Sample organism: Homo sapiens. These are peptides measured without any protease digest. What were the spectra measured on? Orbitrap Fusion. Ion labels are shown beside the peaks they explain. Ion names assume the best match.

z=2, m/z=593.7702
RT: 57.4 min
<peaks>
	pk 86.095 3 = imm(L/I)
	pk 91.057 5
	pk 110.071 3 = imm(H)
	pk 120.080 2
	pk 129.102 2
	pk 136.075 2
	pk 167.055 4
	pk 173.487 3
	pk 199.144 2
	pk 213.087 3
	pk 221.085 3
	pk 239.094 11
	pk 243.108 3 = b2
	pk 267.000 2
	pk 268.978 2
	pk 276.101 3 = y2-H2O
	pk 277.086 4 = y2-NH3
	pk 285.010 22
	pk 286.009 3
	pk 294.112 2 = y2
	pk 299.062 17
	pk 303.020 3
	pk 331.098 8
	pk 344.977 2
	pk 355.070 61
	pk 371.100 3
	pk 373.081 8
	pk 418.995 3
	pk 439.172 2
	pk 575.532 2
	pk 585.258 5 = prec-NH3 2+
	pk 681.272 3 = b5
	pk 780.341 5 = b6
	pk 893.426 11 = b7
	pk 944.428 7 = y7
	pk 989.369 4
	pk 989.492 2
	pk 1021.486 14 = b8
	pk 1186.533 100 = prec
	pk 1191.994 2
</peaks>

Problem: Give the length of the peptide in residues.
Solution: It contains 9 residues.

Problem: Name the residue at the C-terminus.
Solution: That is methionine (M).

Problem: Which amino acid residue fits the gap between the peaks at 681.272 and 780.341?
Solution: It works out to 99.069, which fits valine (V) (residue mass 99.068).

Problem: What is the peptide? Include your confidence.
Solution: NQWDHVLQM[+15.9949]
Reliability: 99%

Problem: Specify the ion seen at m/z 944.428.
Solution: For m/z 944.428, the assignment is y7: the last 7 residues (WDHVLQM), charge 1+.

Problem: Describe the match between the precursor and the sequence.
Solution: The theoretical value, m/z 593.7691, yields a relative error of +1.8 ppm.

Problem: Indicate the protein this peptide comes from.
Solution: Doublecortin domain-containing protein 2 (DCDC2, Q9UHG0), residues 164 to 172.

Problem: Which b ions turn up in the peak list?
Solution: b2, b5, b6, b7 and b8.